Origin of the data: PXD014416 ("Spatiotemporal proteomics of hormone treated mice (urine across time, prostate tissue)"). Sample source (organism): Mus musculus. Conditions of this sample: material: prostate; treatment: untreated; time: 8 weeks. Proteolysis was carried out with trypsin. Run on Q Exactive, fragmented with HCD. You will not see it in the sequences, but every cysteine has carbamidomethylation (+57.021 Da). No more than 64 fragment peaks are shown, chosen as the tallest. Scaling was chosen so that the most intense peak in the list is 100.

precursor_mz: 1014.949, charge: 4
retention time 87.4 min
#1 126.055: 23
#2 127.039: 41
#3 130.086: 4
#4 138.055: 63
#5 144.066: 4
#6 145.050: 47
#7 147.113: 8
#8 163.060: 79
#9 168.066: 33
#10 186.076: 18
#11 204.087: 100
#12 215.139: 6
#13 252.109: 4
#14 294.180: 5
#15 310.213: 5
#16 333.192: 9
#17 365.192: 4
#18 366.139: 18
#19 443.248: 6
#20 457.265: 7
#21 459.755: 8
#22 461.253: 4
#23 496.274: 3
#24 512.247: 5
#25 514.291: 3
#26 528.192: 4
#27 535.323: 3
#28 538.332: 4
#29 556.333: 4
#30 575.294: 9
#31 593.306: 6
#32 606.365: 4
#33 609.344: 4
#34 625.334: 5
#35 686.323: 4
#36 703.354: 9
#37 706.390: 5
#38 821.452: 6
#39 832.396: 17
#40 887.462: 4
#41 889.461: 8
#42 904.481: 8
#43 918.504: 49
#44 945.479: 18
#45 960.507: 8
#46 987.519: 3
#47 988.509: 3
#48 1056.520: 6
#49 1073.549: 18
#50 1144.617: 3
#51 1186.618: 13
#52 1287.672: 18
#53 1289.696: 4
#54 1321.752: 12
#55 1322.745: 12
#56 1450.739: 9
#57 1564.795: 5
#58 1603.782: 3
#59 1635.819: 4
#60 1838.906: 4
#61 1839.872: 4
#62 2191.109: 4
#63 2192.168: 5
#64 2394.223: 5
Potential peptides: unidentified
Precursor neutral mass: 4055.767 Da